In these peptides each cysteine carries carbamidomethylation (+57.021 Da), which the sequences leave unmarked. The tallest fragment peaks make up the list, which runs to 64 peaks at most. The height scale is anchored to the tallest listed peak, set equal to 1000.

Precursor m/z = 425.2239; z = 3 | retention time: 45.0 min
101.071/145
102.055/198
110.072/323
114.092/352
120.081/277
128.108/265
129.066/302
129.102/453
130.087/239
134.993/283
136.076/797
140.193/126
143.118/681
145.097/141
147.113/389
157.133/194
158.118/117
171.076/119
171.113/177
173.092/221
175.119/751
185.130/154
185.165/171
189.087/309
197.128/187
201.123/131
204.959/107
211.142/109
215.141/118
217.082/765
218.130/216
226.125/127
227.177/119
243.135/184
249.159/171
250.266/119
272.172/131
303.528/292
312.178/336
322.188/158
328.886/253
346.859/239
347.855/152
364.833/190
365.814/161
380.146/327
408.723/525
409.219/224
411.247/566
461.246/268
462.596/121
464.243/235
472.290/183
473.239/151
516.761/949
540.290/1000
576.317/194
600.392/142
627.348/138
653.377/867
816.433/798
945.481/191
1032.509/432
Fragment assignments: 175.119 y1 +R; 312.178 y2 +H; 411.247 y3 +V; 540.290 y4 +E; 653.377 y5 +L; 816.433 y6 +Y; 408.723 y6(2+); 945.481 y7 +E; 473.239 y7(2+); 1032.509 y8 +S; 516.761 y8(2+); 129.066 b2 +AG; 464.243 y7-H2O(2+); 101.071 a2; 143.118 int. GI-CO; 171.113 int. GI; 189.087 int. SE-CO; 201.123 int. IS; 215.141 int. LE-CO; 217.082 int. SE; 243.135 int. LE; 380.146 int. SEY; 102.055 imm(E); 110.072 imm(H); 136.076 imm(Y)
Putative peptide: AGISEYLEVHR
Conf.: very strong
Modifications: none
Elemental formula: C56H88N16O18
Theoretical neutral mass: 1272.6463 Da
Precursor error: +2.8 ppm
Intensity explained: 60%
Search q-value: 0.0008
Observed mass: 1272.650 Da
Order not shown by the fragments: A1-G2

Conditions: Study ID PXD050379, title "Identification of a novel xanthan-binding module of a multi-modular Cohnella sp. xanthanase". The sample under study is from Cohnella sp. Sample details: strain: 56 VKM B-36720; genome: JAZDQE000000000; material: culture supernatant (secretome); extract: in-gel tryptic digest. The proteins underwent trypsin digestion. MS instrument: Q Exactive HF | fragmentation: HCD.